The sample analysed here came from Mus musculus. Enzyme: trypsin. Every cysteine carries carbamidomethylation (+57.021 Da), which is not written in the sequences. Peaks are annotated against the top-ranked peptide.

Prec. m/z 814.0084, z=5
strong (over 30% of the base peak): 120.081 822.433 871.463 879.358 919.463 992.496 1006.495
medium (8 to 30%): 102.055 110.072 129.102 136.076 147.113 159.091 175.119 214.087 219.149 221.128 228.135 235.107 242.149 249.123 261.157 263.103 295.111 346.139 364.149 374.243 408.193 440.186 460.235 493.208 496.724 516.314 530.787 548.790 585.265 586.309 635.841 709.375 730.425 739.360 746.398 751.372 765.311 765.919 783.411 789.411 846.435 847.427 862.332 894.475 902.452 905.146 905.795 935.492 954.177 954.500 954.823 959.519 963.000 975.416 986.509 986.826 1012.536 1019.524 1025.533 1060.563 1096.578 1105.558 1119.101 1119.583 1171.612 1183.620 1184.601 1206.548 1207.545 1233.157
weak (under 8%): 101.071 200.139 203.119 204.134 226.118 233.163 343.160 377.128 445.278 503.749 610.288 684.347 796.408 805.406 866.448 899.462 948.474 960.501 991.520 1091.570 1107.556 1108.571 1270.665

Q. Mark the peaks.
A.
y1	147.113
y2	204.134
y3	261.157
y4	374.243
y5	445.278
y6	516.314
y9	846.435
y10	959.519
y11	1096.578
y11²⁺	548.790
y14²⁺	684.347
y18²⁺	894.475
y19²⁺	963.000
y20²⁺	1012.536
y22²⁺	1119.101
y22³⁺	746.398
y23²⁺	1183.620
y23³⁺	789.411
y24²⁺	1233.157
y24³⁺	822.433
y25³⁺	871.463
y26³⁺	905.146
y27³⁺	954.177
y28³⁺	992.496
y29³⁺	1025.533
b2	295.111
b3	408.193
b7	765.311
b8	879.358
b11	1206.548
y1-H2O	129.102
y19-NH3²⁺	954.500
b8-NH3	862.332
b9-NH3	975.416
int. NL-CO	200.139
int. FT-CO	221.128
int. NL	228.135
int. DF-CO	235.107
int. ALG	242.149
int. FT	249.123
int. DF	263.103
int. VEN	343.160
int. DFT-H2O	346.139
int. DFT	364.149
immonium Q	101.071
immonium E	102.055
immonium H	110.072
immonium F	120.081
b11 13C	1207.545

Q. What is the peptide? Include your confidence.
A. FM[Oxidation]IGNGENLVDFTFVENVVHGHILAAEHLSQDAALGGK
Estimated confidence: 99%

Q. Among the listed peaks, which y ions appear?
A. y1, y2, y3, y4, y5, y6, y9, y10, y11, y14, y18, y19, y20, y22, y23, y24, y25, y26, y27, y28 and y29.

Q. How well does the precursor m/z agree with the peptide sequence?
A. The m/z should be 814.0084 in theory, so the error is 0.0 ppm.

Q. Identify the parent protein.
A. Sterol-4-alpha-carboxylate 3-dehydrogenase, decarboxylating (Nsdhl, Q9R1J0), residues 215 to 252.

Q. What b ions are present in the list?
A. b2, b3, b7, b8 and b11.